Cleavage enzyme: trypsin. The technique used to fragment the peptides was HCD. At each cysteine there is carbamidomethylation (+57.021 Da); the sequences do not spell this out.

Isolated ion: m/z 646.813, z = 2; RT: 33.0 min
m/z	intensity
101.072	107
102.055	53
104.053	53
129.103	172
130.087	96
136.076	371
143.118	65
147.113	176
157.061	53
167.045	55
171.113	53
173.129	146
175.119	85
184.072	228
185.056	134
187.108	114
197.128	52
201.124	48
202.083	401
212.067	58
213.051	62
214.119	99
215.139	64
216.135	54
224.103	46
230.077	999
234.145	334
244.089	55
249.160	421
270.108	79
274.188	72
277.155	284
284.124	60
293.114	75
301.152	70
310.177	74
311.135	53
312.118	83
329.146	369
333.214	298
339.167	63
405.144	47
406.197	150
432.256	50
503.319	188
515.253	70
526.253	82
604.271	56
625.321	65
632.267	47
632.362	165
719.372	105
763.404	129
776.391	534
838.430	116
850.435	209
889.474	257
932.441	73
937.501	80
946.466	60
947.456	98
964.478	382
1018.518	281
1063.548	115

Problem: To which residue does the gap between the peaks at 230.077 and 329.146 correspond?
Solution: Gap: 99.069 | Match: valine (V) | Residue mass: 99.068

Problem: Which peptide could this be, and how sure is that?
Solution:
  NDVNSMEGIVSK, 99%

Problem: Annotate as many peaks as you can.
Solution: 102.055 is E immonium, 104.053 is M immonium, 129.103 is y1-H2O, 130.087 is y1-NH3, 143.118 is internal GI-CO, 147.113 is y1, 171.113 is internal GI, 187.108 is internal VS, 202.083 is a2, 212.067 is b2-H2O, 213.051 is b2-NH3, 214.119 is internal VN, 216.135 is y2-H2O, 230.077 is b2, 234.145 is y2, 301.152 is a3, 311.135 is b3-H2O, 312.118 is b3-NH3, 329.146 is b3, 333.214 is y3, 405.144 is internal SMEG, 503.319 is y5, 632.362 is y6, 763.404 is y7, 850.435 is y8, 946.466 is y9-H2O, 947.456 is y9-NH3, 964.478 is y9, 1063.548 is y10

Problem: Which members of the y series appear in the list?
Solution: y1, y2, y3, y5, y6, y7, y8, y9 and y10.

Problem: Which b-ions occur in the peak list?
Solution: b2 and b3.